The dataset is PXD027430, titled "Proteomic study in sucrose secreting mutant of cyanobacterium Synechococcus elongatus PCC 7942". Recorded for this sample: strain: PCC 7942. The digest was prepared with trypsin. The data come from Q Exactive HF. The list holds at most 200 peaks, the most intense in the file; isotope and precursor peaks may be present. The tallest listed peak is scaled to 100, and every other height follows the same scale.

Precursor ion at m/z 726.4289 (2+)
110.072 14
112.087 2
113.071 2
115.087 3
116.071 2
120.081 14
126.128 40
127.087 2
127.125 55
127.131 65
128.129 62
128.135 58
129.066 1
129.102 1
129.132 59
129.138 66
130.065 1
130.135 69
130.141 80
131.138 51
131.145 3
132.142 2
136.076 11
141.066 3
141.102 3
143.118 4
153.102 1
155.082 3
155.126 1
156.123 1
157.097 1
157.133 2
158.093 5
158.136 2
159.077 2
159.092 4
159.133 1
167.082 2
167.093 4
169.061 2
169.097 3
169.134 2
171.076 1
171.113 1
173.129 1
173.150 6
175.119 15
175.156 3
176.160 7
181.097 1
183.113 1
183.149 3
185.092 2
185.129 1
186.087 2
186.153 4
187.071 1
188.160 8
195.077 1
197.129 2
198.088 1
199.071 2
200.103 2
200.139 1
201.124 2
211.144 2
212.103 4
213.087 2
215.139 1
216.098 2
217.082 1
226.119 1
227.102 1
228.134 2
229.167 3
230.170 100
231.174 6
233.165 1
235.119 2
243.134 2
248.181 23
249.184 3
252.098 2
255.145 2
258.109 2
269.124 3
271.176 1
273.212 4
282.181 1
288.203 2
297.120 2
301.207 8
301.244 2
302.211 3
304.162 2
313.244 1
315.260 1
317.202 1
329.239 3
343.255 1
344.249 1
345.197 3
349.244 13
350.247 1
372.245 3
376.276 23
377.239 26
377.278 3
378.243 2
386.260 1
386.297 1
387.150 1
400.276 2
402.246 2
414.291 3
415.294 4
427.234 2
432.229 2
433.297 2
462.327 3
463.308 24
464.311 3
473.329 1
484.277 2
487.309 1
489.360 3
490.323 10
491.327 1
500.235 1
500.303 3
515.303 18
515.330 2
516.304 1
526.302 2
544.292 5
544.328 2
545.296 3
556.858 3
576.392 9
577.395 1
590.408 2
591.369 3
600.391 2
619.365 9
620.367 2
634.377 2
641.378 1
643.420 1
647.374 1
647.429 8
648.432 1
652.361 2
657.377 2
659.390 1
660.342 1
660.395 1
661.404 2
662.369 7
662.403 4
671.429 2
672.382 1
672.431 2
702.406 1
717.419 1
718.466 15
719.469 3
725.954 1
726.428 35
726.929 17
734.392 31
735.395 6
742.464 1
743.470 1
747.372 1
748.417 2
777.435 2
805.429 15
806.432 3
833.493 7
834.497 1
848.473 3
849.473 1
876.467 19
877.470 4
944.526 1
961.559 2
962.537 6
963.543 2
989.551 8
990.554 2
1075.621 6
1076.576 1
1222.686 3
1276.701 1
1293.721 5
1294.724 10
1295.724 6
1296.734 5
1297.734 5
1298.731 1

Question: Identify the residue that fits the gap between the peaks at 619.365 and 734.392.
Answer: That is a gap of 115.027, so it matches aspartate (D) (residue mass 115.027).

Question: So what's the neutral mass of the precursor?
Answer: Multiplying (m/z − 1.00728) by 2 gives a neutral mass of 1450.843 Da.

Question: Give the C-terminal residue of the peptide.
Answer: Lysine (K).

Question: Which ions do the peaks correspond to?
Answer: 376.276 (y1) | 463.308 (y2) | 576.392 (y3) | 647.429 (y4) | 718.466 (y5) | 833.493 (y6) | 962.537 (y7) | 1075.621 (y8) | 377.239 (b1) | 490.323 (b2) | 619.365 (b3) | 734.392 (b4) | 805.429 (b5) | 876.467 (b6) | 989.551 (b7) | 1076.576 (b8) | 944.526 (y7-H2O) | 349.244 (a1) | 462.327 (a2) | 591.369 (a3) | 777.435 (a5) | 848.473 (a6) | 961.559 (a7) | 717.419 (prec-H2O^2) | 726.428 (prec^2) | 258.109 (DAA internal) | 387.150 (EDAA internal) | 120.081 (immonium F) | 230.170 (intact tag) | 126.128 (tag reporter) | 127.125 (tag reporter) | 127.131 (tag reporter) | 128.129 (tag reporter) | 128.135 (tag reporter) | 129.132 (tag reporter) | 129.138 (tag reporter) | 130.135 (tag reporter) | 130.141 (tag reporter) | 131.138 (tag reporter) | 131.145 (tag reporter) | 132.142 (tag reporter 13C) | 231.174 (intact tag 13C) | 350.247 (a1 13C) | 377.278 (y1 13C) | 378.243 (b1 13C) | 464.311 (y2 13C) | 491.327 (b2 13C) | 577.395 (y3 13C) | 620.367 (b3 13C) | 648.432 (y4 13C) | 719.469 (y5 13C) | 726.929 (prec^2 13C) | 735.395 (b4 13C) | 806.432 (b5 13C) | 834.497 (y6 13C) | 849.473 (a6 13C) | 877.470 (b6 13C) | 963.543 (y7 13C) | 990.554 (b7 13C)

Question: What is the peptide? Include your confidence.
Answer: (+229.16)-FLEDAAISK(+229.16)
Confidence: very high
Probable second peptide in the scan: (+229.16)-AAQFTITLK(+229.16) [z=2] - 372.245 (b2) | 489.360 (y2) | 500.303 (b3) | 590.408 (y3) | 647.374 (b4) | 748.417 (b5)